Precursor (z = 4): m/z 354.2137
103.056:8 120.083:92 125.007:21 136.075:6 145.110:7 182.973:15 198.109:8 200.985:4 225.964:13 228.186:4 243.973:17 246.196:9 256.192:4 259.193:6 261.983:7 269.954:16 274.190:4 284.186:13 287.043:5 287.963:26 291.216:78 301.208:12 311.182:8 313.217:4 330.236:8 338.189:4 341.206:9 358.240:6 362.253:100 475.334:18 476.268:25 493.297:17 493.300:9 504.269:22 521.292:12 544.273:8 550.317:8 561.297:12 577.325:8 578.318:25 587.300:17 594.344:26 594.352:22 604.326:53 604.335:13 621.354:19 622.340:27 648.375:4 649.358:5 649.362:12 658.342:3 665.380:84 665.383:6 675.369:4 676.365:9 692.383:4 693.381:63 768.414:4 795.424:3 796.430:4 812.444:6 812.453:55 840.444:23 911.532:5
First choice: (+144.10)-RGYTAFVLAK(+144.10)
Match probability: 0.99
PTMs: an iTRAQ 4-plex tag on the N-terminus and an iTRAQ 4-plex tag on K10
Chemical formula: C61[13C]6H108N16[15N]2O15
Calculated monoisotopic mass: 1412.8384 Da
Intensity explained: 52%
Bonds covered: 8 of 9
Residues whose order the peaks leave open: G2-Y3
Marked peaks:
103.056 8 none
120.083 92 immonium F
125.007 21 none
136.075 6 immonium Y
145.110 7 whole tag
182.973 15 none
198.109 8 none
200.985 4 none
225.964 13 none
228.186 4 none
243.973 17 none
246.196 9 none
256.192 4 none
259.193 6 none
261.983 7 none
269.954 16 none
274.190 4 y(1)-NH3
284.186 13 none
287.043 5 none
287.963 26 none
291.216 78 y(1)
301.208 12 b(1)
311.182 8 none
313.217 4 none
330.236 8 a(2)
338.189 4 b(5)-H2O++
341.206 9 b(2)-NH3
358.240 6 none
362.253 100 y(2)
475.334 18 y(3)
476.268 25 none
493.297 17 none
493.300 9 a(3)
504.269 22 b(3)-NH3
521.292 12 b(3)
544.273 8 none
550.317 8 none
561.297 12 none
577.325 8 none
578.318 25 none
587.300 17 none
594.344 26 a(4)
594.352 22 none
604.326 53 none
604.335 13 b(4)-H2O
621.354 19 none
622.340 27 b(4)
648.375 4 none
649.358 5 none
649.362 12 none
658.342 3 none
665.380 84 none
665.383 6 a(5)
675.369 4 b(5)-H2O
676.365 9 none
692.383 4 none
693.381 63 b(5)
768.414 4 none
795.424 3 none
796.430 4 none
812.444 6 none
812.453 55 a(6)
840.444 23 b(6)
911.532 5 none

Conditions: Taxonomy: Acidithiobacillus ferrooxidans ATCC 53993. Sample details: strain: ATCC 53993; material: cells; itraq mix: control (114), adapted to 100 mM CdSO4 (115), 60 min shock in 75 mM CdSO4 (116). The enzyme used for digestion was trypsin. Spectrometer: TripleTOF 5600.